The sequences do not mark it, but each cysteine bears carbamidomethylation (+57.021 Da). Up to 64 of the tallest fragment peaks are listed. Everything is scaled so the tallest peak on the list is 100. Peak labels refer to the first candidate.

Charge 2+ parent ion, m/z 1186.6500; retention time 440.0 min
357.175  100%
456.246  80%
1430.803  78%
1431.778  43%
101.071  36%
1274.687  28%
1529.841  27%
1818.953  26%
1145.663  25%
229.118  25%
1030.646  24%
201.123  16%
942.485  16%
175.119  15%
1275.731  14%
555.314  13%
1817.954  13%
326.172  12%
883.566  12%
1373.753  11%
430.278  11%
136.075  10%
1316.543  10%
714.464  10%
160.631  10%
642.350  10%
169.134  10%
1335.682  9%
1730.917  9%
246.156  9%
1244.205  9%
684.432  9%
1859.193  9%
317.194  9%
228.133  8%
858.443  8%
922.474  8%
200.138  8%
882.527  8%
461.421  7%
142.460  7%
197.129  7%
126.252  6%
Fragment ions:
mz,ion
357.175,b3
456.246,b4
1430.803,y14
101.071,imm(Q)
1274.687,y12
1529.841,y15
1818.953,y18 iso1
1145.663,y11
229.118,b2
1030.646,y10
201.123,a2
942.485,b9
175.119,y1
555.314,b5
1817.954,y18
883.566,y9
1373.753,y13
430.278,y4
642.350,b6
1730.917,y17
246.156,y2
317.194,y3
228.133,int. QV
200.138,int. QV-CO
Putative IDs:
- DLQVVSSNVGVEDFGLGLLLAAR (prob. 0.99)
Modifications: none; Error: +4.5 ppm; Intensity explained: 75%; Source protein: Succinyl-CoA:3-ketoacid coenzyme A transferase 2, mitochondrial (OXCT2, Q9BYC2); Position in protein: 84-106; Taxon: Homo sapiens; Observed mass: 2371.285 Da; Residues the ladder does not order: D1-L2, S7-N8, G15-L19

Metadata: Material from Homo sapiens was analysed. Experimental condition: material: ejaculated spermatozoa. Enzyme: trypsin. The experiment used HCD for fragmentation.